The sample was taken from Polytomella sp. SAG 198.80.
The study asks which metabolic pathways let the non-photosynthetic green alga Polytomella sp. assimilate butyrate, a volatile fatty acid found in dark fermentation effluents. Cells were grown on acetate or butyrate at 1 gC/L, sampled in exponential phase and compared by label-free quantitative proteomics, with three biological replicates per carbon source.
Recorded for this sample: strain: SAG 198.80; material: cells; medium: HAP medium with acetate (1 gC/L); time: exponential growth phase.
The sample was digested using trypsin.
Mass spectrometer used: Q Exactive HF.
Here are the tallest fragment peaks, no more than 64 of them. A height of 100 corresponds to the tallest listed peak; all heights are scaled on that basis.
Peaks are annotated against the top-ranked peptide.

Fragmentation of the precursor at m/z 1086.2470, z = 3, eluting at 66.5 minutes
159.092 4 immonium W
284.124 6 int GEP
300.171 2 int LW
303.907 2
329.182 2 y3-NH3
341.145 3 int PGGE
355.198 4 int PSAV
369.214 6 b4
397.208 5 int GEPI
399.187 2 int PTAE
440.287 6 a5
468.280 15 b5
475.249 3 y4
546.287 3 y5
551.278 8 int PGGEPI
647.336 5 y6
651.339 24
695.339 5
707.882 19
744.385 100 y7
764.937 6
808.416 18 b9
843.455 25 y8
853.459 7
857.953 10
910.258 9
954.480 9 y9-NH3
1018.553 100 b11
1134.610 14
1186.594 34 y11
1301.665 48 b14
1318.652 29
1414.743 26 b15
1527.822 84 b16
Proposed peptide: LPSAVPGGEPIPEGLLWLLMTNQVPTAEQAK, 0.85
Monoisotopic mass: 3255.7213 Da | Error: -0.7 ppm | Share of listed intensity explained: 81% | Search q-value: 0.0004 | Protein: Citrate synthase (PPAR00522_LOCUS15355, A0A6U0X887) | Protein positions: 107-137 | Measured neutral mass: 3255.719 Da